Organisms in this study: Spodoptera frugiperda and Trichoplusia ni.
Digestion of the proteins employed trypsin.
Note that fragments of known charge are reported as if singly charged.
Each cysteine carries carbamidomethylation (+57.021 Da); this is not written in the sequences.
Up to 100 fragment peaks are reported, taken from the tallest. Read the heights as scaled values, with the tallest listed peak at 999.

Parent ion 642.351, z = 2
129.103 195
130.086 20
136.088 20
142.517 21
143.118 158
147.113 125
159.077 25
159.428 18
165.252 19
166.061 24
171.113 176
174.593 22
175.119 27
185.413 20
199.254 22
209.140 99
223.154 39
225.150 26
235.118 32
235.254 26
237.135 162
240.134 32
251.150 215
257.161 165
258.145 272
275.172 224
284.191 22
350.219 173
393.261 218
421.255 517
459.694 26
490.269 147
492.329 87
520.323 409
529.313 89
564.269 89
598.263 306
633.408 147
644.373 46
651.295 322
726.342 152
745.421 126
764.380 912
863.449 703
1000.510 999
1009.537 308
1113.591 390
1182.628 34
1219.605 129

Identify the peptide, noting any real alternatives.
1) AVLHVLSSSDQK	99%

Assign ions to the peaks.
129.103: y1-H2O, 130.086: y1-NH3, 143.118: a2, 147.113: y1, 171.113: b2, 209.140: int. HV-CO, 223.154: int. LH-CO, 237.135: int. HV, 251.150: int. LH, 257.161: y2-H2O, 258.145: y2-NH3, 275.172: y2, 350.219: int. VLH, 393.261: a4, 421.255: b4, 492.329: a5, 520.323: b5, 564.269: y5, 633.408: b6, 651.295: y6, 764.380: y7, 863.449: y8, 1000.510: y9, 1009.537: b10, 1113.591: y10

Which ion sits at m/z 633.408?
At m/z 633.408: b6, corresponding to the first 6 residues (AVLHVL), charge 1+.

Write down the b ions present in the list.
b2, b4, b5, b6 and b10.

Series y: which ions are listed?
y1, y2, y5, y6, y7, y8, y9 and y10.

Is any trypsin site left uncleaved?
None.